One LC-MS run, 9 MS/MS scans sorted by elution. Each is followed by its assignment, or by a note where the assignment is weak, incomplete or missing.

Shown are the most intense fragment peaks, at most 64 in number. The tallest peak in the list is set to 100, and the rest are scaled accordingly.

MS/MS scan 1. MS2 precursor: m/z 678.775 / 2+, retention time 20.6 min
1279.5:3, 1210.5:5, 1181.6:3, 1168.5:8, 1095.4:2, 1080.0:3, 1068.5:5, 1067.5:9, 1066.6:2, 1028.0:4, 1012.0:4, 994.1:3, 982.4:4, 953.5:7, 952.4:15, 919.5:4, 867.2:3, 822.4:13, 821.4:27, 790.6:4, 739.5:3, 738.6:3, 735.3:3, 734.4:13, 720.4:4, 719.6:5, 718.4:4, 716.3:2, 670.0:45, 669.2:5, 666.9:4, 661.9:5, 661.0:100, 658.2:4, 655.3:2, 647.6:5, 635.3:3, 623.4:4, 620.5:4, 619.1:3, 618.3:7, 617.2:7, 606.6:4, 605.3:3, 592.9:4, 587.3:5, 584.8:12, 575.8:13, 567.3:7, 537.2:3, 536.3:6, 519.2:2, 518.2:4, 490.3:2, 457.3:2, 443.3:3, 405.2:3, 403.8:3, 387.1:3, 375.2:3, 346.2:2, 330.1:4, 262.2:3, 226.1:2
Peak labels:
| m/z | ion |
|---|---|
| 375.2 | y3 +IDK |
| 490.3 | y4 +D |
| 734.4 | y6 +ED |
| 821.4 | y7 +S |
| 952.4 | y8 +M |
| 1067.5 | y9 +N[Deamidated] |
| 1168.5 | y10 +T |
| 584.8 | y10(2+) |
| 635.3 | y11(2+) +T |
| 405.2 | b4 |
| 536.3 | b5 +M |
| 623.4 | b6 +S |
| 982.4 | b9 +EDD |
| 1095.4 | b10 +I |
| 1210.5 | b11 +D |
| 587.3 | y5-H2O |
| 716.3 | y6-H2O |
| 575.8 | y10-H2O(2+) |
| 518.2 | b5-H2O |
| 670.0 | p-H2O(2+) |
| 537.2 | b5 M+1 |
| 822.4 | y7 M+1 |
| 953.5 | y8 M+1 |
| 1068.5 | y9 M+1 |
First choice: STTN[Deamidated]MSEDDIDK
Estimated probability: 0.98
Other candidates: -
Modified residues: deamidation on N4 | Monoisotopic mass: 1355.5399 Da | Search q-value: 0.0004

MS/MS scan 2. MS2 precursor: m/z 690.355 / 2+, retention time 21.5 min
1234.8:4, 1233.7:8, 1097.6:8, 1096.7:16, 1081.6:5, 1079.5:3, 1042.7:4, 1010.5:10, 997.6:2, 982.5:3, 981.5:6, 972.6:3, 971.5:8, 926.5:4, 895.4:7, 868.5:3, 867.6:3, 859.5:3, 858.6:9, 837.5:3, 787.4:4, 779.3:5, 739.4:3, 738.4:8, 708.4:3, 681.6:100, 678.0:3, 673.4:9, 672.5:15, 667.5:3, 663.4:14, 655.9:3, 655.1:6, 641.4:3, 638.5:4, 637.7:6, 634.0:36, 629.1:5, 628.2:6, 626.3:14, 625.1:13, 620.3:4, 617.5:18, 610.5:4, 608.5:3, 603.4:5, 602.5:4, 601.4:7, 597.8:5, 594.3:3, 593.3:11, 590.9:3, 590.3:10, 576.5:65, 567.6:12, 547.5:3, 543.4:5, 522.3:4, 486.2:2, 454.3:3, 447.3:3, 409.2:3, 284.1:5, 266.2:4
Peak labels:
| m/z | ion |
|---|---|
| 284.1 | y2 +HK |
| 454.3 | y4 +AV |
| 601.4 | y5 +F |
| 738.4 | y6 +H |
| 867.6 | y7 +E |
| 981.5 | y8 +N |
| 576.5 | y10(2+) +GL |
| 634.0 | y11(2+) +N[Deamidated] |
| 779.3 | b7 |
| 926.5 | b8 +F |
| 997.6 | b9 +A |
| 1096.7 | b10 +V |
| 1233.7 | b11 +H |
| 617.5 | b11(2+) |
| 266.2 | y2-H2O |
| 567.6 | y10-H2O(2+) |
| 625.1 | y11-H2O(2+) |
| 1079.5 | b10-NH3 |
| 681.6 | p-H2O(2+) |
| 739.4 | y6 M+1 |
| 982.5 | y8 M+1 |
| 1097.6 | b10 M+1 |
| 1234.8 | b11 M+1 |
First choice: IN[Deamidated]GLNEHFAVHK
Estimated probability: 0.95
Other candidates: -
Modified residues: deamidation on N2 | Monoisotopic mass: 1378.6993 Da | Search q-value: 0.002

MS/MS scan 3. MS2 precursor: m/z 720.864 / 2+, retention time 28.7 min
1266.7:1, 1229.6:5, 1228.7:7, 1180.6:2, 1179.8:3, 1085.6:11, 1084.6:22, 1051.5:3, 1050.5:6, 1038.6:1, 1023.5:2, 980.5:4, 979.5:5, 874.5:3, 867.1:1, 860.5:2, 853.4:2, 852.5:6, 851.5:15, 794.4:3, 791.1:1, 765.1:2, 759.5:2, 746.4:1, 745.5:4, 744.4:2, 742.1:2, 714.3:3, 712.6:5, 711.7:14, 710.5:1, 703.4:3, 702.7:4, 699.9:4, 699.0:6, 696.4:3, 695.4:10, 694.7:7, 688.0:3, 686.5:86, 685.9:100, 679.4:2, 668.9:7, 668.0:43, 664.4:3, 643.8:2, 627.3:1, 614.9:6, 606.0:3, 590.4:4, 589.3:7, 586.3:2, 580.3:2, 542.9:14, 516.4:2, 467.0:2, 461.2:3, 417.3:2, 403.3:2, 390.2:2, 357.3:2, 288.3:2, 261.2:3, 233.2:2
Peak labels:
| m/z | ion |
|---|---|
| 288.3 | y2 +LR |
| 417.3 | y3 +E |
| 580.3 | y4 +Y |
| 695.4 | y5 +D |
| 794.4 | y6 +V |
| 851.5 | y7 +G |
| 979.5 | y8 +Q |
| 1050.5 | y9 +A |
| 1179.8 | y10 +E |
| 261.2 | b2 +FL |
| 461.2 | b4 +EA |
| 589.3 | b5 +Q |
| 745.5 | b7 +GV |
| 860.5 | b8 +D |
| 1023.5 | b9 +Y |
| 233.2 | a2 |
| 711.7 | p-H2O(2+) |
| 696.4 | y5 M+1 |
| 746.4 | b7 M+1 |
| 852.5 | y7 M+1 |
| 1051.5 | y9 M+1 |
| 1180.6 | y10 M+1 |
First choice: FLEAQGVDYELR with an M+1 precursor
Estimated probability: 0.90
Other candidates: -
Modified residues: none | Monoisotopic mass: 1438.7092 Da | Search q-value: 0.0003

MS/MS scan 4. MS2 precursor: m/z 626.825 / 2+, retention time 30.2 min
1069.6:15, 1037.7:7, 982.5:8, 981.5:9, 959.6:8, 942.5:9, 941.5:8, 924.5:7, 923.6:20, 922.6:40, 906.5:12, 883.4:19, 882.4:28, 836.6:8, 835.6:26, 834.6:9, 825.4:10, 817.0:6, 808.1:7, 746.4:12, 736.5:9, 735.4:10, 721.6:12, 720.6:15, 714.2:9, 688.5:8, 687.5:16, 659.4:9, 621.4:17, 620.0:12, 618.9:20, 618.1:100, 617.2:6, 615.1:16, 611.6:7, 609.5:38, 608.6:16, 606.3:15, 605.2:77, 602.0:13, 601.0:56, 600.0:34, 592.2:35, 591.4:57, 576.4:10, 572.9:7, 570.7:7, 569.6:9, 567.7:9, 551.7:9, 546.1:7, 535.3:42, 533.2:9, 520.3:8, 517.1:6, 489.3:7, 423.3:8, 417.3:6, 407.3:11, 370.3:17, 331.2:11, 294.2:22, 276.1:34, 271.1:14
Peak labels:
| m/z | ion |
|---|---|
| 294.2 | y2 +FK |
| 407.3 | y3 +I |
| 520.3 | y4 +L |
| 621.4 | y5 +T |
| 720.6 | y6 +V |
| 835.6 | y7 +D |
| 922.6 | y8 +S |
| 1037.7 | y9 +N[Deamidated] |
| 576.4 | y10(2+) +N |
| 331.2 | b3 +TNN[Deamidated] |
| 533.2 | b5 +SD |
| 959.6 | b9 |
| 941.5 | b9-H2O |
| 942.5 | b9-NH3 |
| 618.1 | p-H2O(2+) |
| 836.6 | y7 M+1 |
| 923.6 | y8 M+1 |
First choice: TNN[Deamidated]SDVTLIFK
Estimated probability: 0.60
Other candidates: TN[Deamidated]NSDVTLIFK, probability 0.35
The peaks do not settle the modification site.

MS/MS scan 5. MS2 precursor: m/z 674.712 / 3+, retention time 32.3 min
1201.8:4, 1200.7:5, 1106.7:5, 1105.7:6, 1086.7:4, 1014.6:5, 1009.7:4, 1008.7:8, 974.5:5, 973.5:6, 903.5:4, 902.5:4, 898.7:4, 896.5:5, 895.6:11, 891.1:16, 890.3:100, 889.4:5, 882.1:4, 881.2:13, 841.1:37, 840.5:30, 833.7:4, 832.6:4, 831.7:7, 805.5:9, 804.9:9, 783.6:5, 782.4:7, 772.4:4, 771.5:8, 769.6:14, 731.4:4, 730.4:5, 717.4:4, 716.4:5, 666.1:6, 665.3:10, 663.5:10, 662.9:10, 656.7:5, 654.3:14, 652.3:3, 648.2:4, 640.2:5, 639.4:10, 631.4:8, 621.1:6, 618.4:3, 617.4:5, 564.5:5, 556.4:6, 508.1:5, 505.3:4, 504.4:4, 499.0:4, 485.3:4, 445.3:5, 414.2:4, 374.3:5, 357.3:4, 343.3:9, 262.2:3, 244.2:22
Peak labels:
| m/z | ion |
|---|---|
| 244.2 | y2 +PK |
| 343.3 | y3 +V |
| 414.2 | y4 +A |
| 485.3 | y5 +A |
| 556.4 | y6 +A |
| 771.5 | y8 +TN |
| 1014.6 | y10 +DQ |
| 564.5 | y11(2+) +L |
| 621.1 | y12(2+) +L |
| 841.1 | y16(2+) |
| 898.7 | y17(2+) +N[Deamidated] |
| 782.4 | b7 |
| 895.6 | b8 +L |
| 1008.7 | b9 +L |
| 769.6 | b14(2+) |
| 804.9 | b15(2+) +A |
| 840.5 | b16(2+) +A |
| 890.3 | b17(2+) +V |
| 1105.7 | b10-H2O |
| 881.2 | b17-H2O(2+) |
| 772.4 | y8 M+1 |
| 896.5 | b8 M+1 |
| 1009.7 | b9 M+1 |
First choice: LLN[Deamidated]QAQLLLDQTNAAAVPK
Estimated probability: 0.60
Other candidates: LLNQAQ[Deamidated]LLLDQTNAAAVPK, probability 0.20; LLNQ[Deamidated]AQLLLDQTNAAAVPK, probability 0.10
The peaks do not settle the modification site.

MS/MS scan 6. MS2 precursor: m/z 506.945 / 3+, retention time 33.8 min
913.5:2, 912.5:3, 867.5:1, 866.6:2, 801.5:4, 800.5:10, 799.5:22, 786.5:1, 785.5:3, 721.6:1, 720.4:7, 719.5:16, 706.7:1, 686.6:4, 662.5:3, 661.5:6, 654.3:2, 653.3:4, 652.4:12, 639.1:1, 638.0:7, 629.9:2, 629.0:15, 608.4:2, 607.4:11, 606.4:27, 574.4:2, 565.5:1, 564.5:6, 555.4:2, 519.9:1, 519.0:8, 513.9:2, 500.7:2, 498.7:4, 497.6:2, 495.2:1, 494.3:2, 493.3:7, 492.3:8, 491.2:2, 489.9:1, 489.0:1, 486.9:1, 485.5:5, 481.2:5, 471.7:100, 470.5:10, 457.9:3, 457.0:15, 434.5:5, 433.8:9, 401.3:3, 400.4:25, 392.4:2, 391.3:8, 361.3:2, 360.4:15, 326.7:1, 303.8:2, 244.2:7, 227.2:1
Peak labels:
| m/z | ion |
|---|---|
| 244.2 | y2 +PK |
| 391.3 | y3 +F |
| 492.3 | y4 +T |
| 652.4 | y5 +C[Carbamidomethyl] |
| 799.5 | y6 +F |
| 400.4 | y6(2+) |
| 912.5 | y7 +I |
| 457.0 | y7(2+) |
| 661.5 | y12(2+) |
| 493.3 | b6 |
| 606.4 | b7 +I |
| 719.5 | b8 +I |
| 360.4 | b8(2+) |
| 866.6 | b9 +F |
| 433.8 | b9(2+) |
| 564.5 | b11(2+) +C[Carbamidomethyl]T |
| 638.0 | b12(2+) +F |
| 686.6 | b13(2+) +P |
| 629.0 | b12-H2O(2+) |
| 392.4 | y3 M+1 |
| 494.3 | b6 M+1 |
| 607.4 | b7 M+1 |
| 653.3 | y5 M+1 |
| 720.4 | b8 M+1 |
| 800.5 | y6 M+1 |
| 867.5 | b9 M+1 |
| 913.5 | y7 M+1 |
First choice: VPPAGAIIFC[Carbamidomethyl]TFPK with an M+1 precursor
Estimated probability: 0.99
Other candidates: -
Modified residues: carbamidomethylation on C10 | Monoisotopic mass: 1516.8112 Da | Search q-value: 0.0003

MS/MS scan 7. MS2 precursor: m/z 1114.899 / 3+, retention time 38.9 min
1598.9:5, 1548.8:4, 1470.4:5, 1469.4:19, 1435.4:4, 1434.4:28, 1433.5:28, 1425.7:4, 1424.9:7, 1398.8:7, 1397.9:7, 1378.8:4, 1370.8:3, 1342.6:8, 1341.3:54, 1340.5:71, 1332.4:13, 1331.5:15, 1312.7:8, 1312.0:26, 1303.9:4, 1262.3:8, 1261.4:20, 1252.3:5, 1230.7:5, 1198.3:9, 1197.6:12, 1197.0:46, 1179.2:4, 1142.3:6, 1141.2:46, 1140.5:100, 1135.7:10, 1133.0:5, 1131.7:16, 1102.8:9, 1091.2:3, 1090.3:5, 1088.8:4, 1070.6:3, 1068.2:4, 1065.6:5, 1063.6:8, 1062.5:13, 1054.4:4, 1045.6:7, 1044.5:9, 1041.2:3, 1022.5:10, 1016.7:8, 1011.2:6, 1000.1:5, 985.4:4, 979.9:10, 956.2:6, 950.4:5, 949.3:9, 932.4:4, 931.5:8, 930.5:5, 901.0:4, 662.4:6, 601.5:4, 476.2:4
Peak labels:
| m/z | ion |
|---|---|
| 601.5 | y5 |
| 930.5 | y8 +DVD |
| 1041.2 | y19(2+) |
| 1140.5 | y21(2+) +PT |
| 1197.0 | y22(2+) +L |
| 1261.4 | y23(2+) +E |
| 1312.0 | y24(2+) +T |
| 1340.5 | y25(2+) +G |
| 1433.5 | y26(2+) +W |
| 979.9 | y27(3+) +A |
| 1022.5 | y28(3+) +Q |
| 476.2 | b4 |
| 662.4 | b5 +W |
| 949.3 | b8 +GTE |
| 1062.5 | b9 +L |
| 1370.8 | b25(2+) |
| 931.5 | b8-H2O |
| 1044.5 | b9-H2O |
| 1331.5 | y25-H2O(2+) or y25-NH3(2+) |
| 950.4 | b8 M+1 |
| 1063.6 | b9 M+1 |
First choice: FEQAWGTELPTNAGHTITEIVDDVDKNIVK with an M+2 precursor
Estimated probability: 0.50
Other candidates: FEQAWGTELPTN[Deamidated]AGHTITEIVDDVDKNIVK with an M+1 precursor, probability 0.40; anything else, probability 0.10
Deamidation and a 13C precursor both add about 1 Da.

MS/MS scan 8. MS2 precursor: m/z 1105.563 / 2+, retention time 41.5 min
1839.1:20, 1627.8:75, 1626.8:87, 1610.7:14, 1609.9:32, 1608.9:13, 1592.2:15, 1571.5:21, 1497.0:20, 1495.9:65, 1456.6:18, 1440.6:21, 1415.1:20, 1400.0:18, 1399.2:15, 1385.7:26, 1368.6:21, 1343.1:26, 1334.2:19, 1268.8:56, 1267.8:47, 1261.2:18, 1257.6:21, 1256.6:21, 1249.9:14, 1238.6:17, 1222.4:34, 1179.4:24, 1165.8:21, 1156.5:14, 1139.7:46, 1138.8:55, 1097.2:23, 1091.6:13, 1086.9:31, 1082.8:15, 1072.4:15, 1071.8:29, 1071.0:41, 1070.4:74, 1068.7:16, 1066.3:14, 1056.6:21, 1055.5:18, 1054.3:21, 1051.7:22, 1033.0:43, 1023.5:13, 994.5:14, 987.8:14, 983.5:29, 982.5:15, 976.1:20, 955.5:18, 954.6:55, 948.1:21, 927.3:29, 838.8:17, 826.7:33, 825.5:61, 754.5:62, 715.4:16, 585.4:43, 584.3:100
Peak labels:
| m/z | ion |
|---|---|
| 584.3 | y5 |
| 754.5 | y7 +GL |
| 825.5 | y8 +A |
| 954.6 | y9 +E |
| 1138.8 | y11 +AL |
| 1267.8 | y12 +E |
| 1495.9 | y14 +N[Deamidated]L |
| 927.3 | y17(2+) +NNE |
| 983.5 | y18(2+) +L |
| 715.4 | b6 |
| 1072.4 | b9 +N[Deamidated]LE |
| 1256.6 | b11 +AL |
| 1385.7 | b12 +E |
| 1456.6 | b13 +A |
| 1626.8 | b15 +GL |
| 1238.6 | b11-H2O |
| 1368.6 | b12-NH3 |
| 1608.9 | b15-H2O |
| 585.4 | y5 M+1 |
| 826.7 | y8 M+1 |
| 955.5 | y9 M+1 |
| 1139.7 | y11 M+1 |
| 1497.0 | y14 M+1 |
| 1627.8 | b15 M+1 |
First choice: DELNNEN[Deamidated]LEALEAGLPNLLK
Estimated probability: 0.70
Other candidates: DELNN[Deamidated]ENLEALEAGLPNLLK, probability 0.10; DELN[Deamidated]NENLEALEAGLPNLLK, probability 0.05; anything else, probability 0.15
The peaks do not settle the modification site.

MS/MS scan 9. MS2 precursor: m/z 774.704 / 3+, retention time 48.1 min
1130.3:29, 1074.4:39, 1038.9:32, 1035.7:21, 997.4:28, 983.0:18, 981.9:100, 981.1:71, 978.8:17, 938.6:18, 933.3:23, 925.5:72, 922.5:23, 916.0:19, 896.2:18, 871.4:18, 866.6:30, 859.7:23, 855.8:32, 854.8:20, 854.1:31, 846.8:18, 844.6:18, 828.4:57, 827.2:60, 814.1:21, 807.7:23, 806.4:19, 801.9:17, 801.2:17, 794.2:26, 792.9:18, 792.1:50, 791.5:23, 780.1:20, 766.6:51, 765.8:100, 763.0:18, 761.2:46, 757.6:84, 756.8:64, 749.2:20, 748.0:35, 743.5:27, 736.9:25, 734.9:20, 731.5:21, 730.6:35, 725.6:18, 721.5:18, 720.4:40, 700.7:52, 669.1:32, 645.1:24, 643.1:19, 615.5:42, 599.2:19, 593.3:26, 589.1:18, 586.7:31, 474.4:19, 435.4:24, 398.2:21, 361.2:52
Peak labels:
| m/z | ion |
|---|---|
| 361.2 | y3 +DAR |
| 474.4 | y4 +L |
| 720.4 | y6 +DM |
| 791.5 | y7 +A |
| 922.5 | y8 +M |
| 1035.7 | y9 +L |
| 700.7 | b14(2+) |
| 765.8 | b15(2+) +M |
| 981.1 | b19(2+) |
| 1038.9 | b20(2+) +D |
| 1074.4 | b21(2+) +A |
| 721.5 | y6 M+1 |
First choice: IDGGASMNDLLAQLMADMLDAR with an M+1 precursor
Estimated probability: 0.85
Other candidates: anything else, probability 0.15
Modified residues: none | Monoisotopic mass: 2320.0861 Da | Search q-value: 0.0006

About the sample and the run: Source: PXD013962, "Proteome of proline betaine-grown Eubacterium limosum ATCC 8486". The sample derives from Eubacterium limosum. The sample was digested using trypsin. Instrument of acquisition: Orbitrap Fusion. Low-resolution MS/MS; allow 0.5 m/z on fragment masses.